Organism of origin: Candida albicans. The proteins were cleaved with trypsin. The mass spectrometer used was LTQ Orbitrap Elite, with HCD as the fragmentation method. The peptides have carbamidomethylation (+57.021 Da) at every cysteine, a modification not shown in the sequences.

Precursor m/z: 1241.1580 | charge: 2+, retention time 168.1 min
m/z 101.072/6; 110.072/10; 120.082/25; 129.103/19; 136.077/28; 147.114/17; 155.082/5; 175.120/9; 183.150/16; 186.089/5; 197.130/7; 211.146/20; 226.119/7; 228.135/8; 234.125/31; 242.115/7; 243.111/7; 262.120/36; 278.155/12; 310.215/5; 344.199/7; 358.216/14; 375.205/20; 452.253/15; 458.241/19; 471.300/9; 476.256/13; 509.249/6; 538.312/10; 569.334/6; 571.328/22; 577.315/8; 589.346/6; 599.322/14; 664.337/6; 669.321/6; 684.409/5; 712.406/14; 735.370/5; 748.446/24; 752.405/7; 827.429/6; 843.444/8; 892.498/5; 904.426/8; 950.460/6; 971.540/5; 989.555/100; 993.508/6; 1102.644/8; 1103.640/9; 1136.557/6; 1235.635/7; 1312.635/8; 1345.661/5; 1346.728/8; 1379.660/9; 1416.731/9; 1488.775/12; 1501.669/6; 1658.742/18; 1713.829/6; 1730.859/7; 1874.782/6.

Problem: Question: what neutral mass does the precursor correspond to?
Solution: Using (m/z − 1.00728) × 2, the mass is 2480.301 Da.

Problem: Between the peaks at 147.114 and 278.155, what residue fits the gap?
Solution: The match is methionine (M): gap 131.041, residue mass 131.040.

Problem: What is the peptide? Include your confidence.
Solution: NFITLYNQAANEIPGSPIFIMK (99%)

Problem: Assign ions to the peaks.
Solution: y1 = 147.11; y2 = 278.16; y4 = 538.31; y6 = 748.45; y8 = 892.50; y9 = 989.56; y10 = 1102.64; y13 = 1416.73; b2 = 262.12; b3 = 375.21; b4 = 476.26; b5 = 589.35; b6 = 752.41; b10 = 1136.56; b12 = 1379.66; y1-H2O = 129.10; y9-H2O = 971.54; b4-H2O = 458.24; b5-H2O = 571.33; b6-NH3 = 735.37; a2 = 234.13; PG internal = 155.08; IP-CO internal = 183.15; AN internal = 186.09; IP internal = 211.15; PGS internal = 242.12; NQ internal = 243.11; PIF internal = 358.22; PGSPI internal = 452.25; PIFI internal = 471.30; PGSPIF internal = 599.32; imm(Q) = 101.07; imm(F) = 120.08; imm(Y) = 136.08; y10 isotope = 1103.64

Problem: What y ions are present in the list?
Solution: y1, y2, y4, y6, y8, y9, y10 and y13.

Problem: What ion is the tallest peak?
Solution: Ion: y9. m/z: 989.555. Corresponds to the last 9 residues (PGSPIFIMK), charge 1+.

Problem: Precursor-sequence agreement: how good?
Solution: The calculated m/z comes out at 1241.1460, for an error of +9.7 ppm.

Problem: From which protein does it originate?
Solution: Acetyl-CoA carboxylase (ACC1, A0A1D8PRR7), residues 310 to 331.